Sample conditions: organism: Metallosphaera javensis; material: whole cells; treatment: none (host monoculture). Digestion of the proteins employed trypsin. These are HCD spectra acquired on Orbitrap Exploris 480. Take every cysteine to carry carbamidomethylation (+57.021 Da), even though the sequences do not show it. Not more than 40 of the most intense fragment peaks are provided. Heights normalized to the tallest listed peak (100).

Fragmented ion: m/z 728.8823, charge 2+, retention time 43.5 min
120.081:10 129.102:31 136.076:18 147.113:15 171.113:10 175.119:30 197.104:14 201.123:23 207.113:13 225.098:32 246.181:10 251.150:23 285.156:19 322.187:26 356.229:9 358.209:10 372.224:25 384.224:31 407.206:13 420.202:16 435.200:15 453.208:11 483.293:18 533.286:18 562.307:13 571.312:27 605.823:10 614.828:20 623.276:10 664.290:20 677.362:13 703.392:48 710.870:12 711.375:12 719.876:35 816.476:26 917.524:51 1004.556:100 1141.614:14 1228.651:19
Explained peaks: [(171.113, "LG internal"), (175.119, "y1"), (197.104, "SH-CO internal"), (201.123, "a2"), (225.098, "SH internal"), (420.202, "y4"), (435.200, "b4-H2O"), (453.208, "b4"), (533.286, "y5"), (562.307, "y11-H2O²⁺"), (571.312, "y11²⁺"), (605.823, "y12-H2O²⁺"), (614.828, "y12²⁺"), (623.276, "b6-H2O"), (703.392, "y7"), (719.876, "precursor-H2O²⁺"), (816.476, "y8"), (917.524, "y9"), (1004.556, "y10"), (1141.614, "y11"), (1228.651, "y12")]
Assignment: EVSHSTLGILGMGR
Conf.: 99%
Molecular formula: C61H105N19O20S
Precursor mass error: -0.2 ppm
Matched intensity: 62%
Bond coverage: 9 of 13
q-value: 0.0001
Observed mass: 1455.750 Da